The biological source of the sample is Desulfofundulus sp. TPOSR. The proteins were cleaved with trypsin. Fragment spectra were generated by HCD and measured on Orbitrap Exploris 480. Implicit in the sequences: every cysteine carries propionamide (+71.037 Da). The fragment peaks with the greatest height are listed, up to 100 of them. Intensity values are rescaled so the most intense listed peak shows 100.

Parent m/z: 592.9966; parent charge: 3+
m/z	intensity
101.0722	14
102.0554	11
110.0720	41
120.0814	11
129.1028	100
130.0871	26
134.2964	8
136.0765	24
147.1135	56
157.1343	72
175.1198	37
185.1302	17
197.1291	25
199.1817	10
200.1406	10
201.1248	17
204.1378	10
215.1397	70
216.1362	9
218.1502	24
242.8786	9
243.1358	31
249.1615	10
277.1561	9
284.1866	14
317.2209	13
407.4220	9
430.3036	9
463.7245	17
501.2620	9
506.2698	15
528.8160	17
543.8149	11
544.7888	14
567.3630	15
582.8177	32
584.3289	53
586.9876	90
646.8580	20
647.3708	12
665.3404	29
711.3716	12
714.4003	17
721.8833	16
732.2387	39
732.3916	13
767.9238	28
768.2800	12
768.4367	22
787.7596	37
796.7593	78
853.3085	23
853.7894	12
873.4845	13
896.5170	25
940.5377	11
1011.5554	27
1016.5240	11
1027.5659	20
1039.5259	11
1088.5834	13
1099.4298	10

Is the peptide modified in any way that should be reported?
No, there is none to report.

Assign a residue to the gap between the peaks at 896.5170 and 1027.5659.
A residue mass of 131.0405, that of methionine (M), matches the observed gap of 131.0489.

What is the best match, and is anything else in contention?
ELLEKHMDTLHLVAK
Probability: 99%

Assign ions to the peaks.
102.0554 -> a1, 110.0720 -> immonium H, 129.1028 -> y1-H2O, 130.0871 -> y1-NH3, 147.1135 -> y1, 200.1406 -> y2-H2O, 201.1248 -> y2-NH3, 215.1397 -> a2, 218.1502 -> y2, 243.1358 -> b2, 284.1866 -> y5^2, 317.2209 -> y3, 430.3036 -> y4, 567.3630 -> y5, 582.8177 -> y10^2, 586.9876 -> precursor-H2O^3, 646.8580 -> y11^2, 665.3404 -> b11-H2O^2, 711.3716 -> y12^2, 721.8833 -> b12-H2O^2, 732.3916 -> b6-H2O, 767.9238 -> y13^2, 896.5170 -> y8, 1027.5659 -> y9

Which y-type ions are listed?
y1, y2, y3, y4, y5, y8, y9, y10, y11, y12 and y13.

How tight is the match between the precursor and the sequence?
Computed m/z 592.9941, giving +4.3 ppm error.

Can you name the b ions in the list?
b2.